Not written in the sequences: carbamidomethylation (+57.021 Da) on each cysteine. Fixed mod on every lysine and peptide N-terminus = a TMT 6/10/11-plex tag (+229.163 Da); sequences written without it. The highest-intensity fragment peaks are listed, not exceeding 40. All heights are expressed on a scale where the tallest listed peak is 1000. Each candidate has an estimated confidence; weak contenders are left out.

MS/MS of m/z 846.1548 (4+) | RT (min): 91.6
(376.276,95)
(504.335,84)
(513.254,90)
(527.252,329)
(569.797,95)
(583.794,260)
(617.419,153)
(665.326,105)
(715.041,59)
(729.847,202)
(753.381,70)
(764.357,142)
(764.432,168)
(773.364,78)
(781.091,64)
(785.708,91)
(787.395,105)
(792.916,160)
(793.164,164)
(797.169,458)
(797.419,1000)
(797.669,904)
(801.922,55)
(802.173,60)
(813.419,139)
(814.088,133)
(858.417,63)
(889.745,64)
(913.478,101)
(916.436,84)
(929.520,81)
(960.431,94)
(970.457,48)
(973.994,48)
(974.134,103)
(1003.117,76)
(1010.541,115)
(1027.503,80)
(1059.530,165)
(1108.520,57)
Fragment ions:
ion	m/z
y1	376.276
y2	504.335
b6 2+	527.252
b7 2+	583.794
y3	617.419
b8 2+	665.326
b9 2+	729.847
b10-H2O 2+	764.357
b10 2+	773.364
b15 3+	785.708
b4	787.395
y10-H3PO4 2+	813.419
b12 2+	858.417
y12-H3PO4 2+	913.478
b5	916.436
y6-H3PO4	929.520
y6	1027.503
y14-H3PO4 2+	1059.530
y14 2+	1108.520
Best hit: QYHEEHIYESLGS(+79.97)KDS(+79.97)QDLQK (0.90) or QYHEEHIYES(+79.97)LGSKDS(+79.97)QDLQK (0.05)
Elemental formula: C133[13C]12H226N33[15N]3O52P2
Calculated monoisotopic mass: 3380.5936 Da
Intensity explained: 37%

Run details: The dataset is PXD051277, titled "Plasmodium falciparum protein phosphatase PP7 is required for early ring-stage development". Taxon: Plasmodium falciparum 3D7. Sample details: strain: 3D7 DiCre PP7-HA:loxP; material: schizonts (saponin-lysed parasite pellet); medium: RPMI 1640 with Albumax II in human erythrocytes; extract: SMOAC phosphopeptide enrichment, basic reversed-phase fractionation; tmt channels: vehicle (DMSO) vs rapamycin-induced PP7 disruption, 5 each; fraction: fraction 4. The proteins underwent trypsin digestion. Spectra were acquired by CID fragmentation; the instrument was Orbitrap Eclipse.